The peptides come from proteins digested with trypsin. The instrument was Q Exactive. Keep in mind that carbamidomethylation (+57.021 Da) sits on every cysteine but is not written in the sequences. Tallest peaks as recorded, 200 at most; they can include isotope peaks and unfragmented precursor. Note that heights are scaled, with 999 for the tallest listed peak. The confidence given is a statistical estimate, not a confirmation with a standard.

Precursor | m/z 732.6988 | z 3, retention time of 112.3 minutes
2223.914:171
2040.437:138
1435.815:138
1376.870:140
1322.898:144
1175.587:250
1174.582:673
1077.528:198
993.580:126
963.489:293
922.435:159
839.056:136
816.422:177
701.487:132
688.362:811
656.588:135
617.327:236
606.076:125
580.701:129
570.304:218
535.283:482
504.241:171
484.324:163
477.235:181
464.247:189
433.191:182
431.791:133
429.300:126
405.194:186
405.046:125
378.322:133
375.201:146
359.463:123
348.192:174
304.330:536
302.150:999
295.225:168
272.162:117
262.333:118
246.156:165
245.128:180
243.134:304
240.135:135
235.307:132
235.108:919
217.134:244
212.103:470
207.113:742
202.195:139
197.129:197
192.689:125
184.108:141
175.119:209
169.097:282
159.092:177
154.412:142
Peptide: SFLELPFGMPNFQAIEEAR [99%]
Chemical formula: C101H150N24O29S | Backbone bonds with an ion: 13 of 18 | Residues the ladder does not order: S1-F2, L5-M9
Interpreted peaks: 175.12 [y1], 207.11 [a2], 235.11 [b2], 246.16 [y2], 302.15 [internal PFG], 348.19 [b3], 375.20 [y3], 433.19 [internal PFGM], 477.24 [b4], 504.24 [y4], 617.33 [y5], 688.36 [y6], 816.42 [y7], 963.49 [y8], 1077.53 [y9], 1174.58 [y10], 1175.59 [y10 isotope]